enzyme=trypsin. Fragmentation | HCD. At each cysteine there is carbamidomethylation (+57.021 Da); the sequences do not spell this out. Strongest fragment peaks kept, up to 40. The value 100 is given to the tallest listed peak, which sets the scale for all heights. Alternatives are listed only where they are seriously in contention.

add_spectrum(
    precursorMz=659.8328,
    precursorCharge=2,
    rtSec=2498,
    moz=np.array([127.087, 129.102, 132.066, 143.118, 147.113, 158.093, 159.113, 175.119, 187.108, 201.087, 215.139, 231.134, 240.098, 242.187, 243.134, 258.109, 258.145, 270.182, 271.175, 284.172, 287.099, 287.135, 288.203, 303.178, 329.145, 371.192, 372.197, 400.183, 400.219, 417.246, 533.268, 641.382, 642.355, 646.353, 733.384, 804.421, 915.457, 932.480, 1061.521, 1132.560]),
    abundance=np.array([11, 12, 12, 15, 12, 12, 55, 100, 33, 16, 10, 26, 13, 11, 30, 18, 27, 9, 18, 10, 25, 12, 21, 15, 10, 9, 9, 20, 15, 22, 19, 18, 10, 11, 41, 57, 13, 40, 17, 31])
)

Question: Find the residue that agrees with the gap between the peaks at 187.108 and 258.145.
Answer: They sit 71.037 apart, and that matches alanine (A) (residue mass 71.037).

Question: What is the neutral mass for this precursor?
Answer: The neutral mass is 1317.651 Da, from (m/z − 1.00728) × 2.

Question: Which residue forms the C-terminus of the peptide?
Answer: Arginine, written R.

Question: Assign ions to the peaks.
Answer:
y1 +R: 175.119
y2 +Q: 303.178
y4 +TE: 533.268
y5 +L: 646.353
y6 +S: 733.384
y7 +A: 804.421
y8 +Q: 932.480
y9 +Q[Deamidated]: 1061.521
y10 +A: 1132.560
b2 +SV: 187.108
b3 +A: 258.145
y1-17: 158.093
y8-17: 915.457
a2: 159.113
internal-AQ[Deamidated]: 201.087
internal-LT: 215.139
internal-Q[Deamidated]Q: 258.109
internal-QAS: 287.135
internal-AQ[Deamidated]Q: 329.145
internal-AQ[Deamidated]QA: 400.183
internal-QASL: 400.219

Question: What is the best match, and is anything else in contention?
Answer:
- SVAQ[Deamidated]QASLTEQR | 99%

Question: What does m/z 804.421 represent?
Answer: m/z 804.421 represents y7, namely the last 7 residues (ASLTEQR), charge 1+.

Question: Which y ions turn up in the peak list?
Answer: y1, y2, y4, y5, y6, y7, y8, y9 and y10.

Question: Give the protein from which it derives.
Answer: Rap1 GTPase-GDP dissociation stimulator 1 (RAP1GDS1, P52306), residues 591 to 602.